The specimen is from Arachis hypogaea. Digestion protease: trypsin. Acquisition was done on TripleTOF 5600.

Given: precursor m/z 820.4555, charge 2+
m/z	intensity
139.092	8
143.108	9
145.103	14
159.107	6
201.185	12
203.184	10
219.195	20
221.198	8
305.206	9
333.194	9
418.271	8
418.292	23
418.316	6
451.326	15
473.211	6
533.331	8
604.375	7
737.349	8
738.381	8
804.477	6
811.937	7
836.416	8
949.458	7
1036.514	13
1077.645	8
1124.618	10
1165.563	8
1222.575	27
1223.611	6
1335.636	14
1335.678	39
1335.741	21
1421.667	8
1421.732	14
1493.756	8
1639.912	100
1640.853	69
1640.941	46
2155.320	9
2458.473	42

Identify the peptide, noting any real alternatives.
(itraq8)-LGESLVSTSEGTR
Posterior probability: 0.99

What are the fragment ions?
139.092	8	?
143.108	9	?
145.103	14	?
159.107	6	?
201.185	12	?
203.184	10	?
219.195	20	?
221.198	8	?
305.206	9	?
333.194	9	y3
418.271	8	?
418.292	23	b1
418.316	6	?
451.326	15	?
473.211	6	?
533.331	8	?
604.375	7	?
737.349	8	y7
738.381	8	?
804.477	6	b5
811.937	7	parent-NH3²⁺
836.416	8	y8
949.458	7	?
1036.514	13	y10
1077.645	8	?
1124.618	10	?
1165.563	8	y11
1222.575	27	y12
1223.611	6	?
1335.636	14	?
1335.678	39	?
1335.741	21	?
1421.667	8	?
1421.732	14	?
1493.756	8	?
1639.912	100	?
1640.853	69	?
1640.941	46	?
2155.320	9	?
2458.473	42	?

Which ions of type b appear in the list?
b1 and b5.